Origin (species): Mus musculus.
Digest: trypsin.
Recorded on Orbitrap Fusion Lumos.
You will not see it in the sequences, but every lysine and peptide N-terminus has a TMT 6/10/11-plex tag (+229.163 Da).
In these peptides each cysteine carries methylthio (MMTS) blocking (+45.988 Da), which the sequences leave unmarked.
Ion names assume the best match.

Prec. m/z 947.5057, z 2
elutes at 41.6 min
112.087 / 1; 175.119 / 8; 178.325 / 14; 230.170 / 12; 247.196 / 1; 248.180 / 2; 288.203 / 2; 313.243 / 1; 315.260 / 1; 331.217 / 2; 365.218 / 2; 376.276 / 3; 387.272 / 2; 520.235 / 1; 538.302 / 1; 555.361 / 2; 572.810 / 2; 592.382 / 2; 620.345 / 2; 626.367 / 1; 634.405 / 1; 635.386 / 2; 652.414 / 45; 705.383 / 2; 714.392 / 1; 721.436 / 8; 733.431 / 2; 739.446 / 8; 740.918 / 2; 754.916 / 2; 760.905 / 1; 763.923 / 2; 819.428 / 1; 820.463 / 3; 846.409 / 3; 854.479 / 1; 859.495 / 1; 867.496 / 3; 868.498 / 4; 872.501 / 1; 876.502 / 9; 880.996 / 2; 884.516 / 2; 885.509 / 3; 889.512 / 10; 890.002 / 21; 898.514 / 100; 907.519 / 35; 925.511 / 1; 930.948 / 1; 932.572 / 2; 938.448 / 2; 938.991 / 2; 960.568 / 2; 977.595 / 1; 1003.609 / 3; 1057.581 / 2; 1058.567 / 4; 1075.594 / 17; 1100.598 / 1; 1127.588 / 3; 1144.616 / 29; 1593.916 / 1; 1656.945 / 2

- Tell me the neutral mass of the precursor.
  Neutral mass = 2 × (m/z − 1.00728) = 1892.997 Da.

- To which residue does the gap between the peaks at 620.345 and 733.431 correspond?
  The gap comes to 113.086. The residue that fits is leucine or isoleucine (L/I), residue mass 113.084.

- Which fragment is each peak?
  m/z 175.119: y1 +R
m/z 288.203: y2 +I
m/z 387.272: y3 +V
m/z 555.361: y5 +PA
m/z 652.414: y6 +P
m/z 331.217: b1 +T
m/z 620.345: b4 +TTS
m/z 733.431: b5 +L
m/z 960.568: b7 +RA
m/z 1075.594: b8 +D
m/z 538.302: b8^2+
m/z 635.386: y6-17
m/z 721.436: y7-98
m/z 872.501: b6-17
m/z 1057.581: b8-18
m/z 1058.567: b8-17
m/z 1144.616: b9-98
m/z 572.810: b9-98^2+
m/z 705.383: b12-98^2+
m/z 754.916: b13-98^2+
m/z 932.572: a7
m/z 898.514: p-98^2+
m/z 938.991: p-17^2+
m/z 365.218: int(PPAV)
m/z 112.087: imm(R-17)
m/z 230.170: intact tag

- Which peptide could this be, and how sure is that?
  TTTSLRADS[+79.9663]PPAVIR
Match confidence: 99%
Other candidates: -

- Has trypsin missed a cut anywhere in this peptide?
  1 missed: after R6.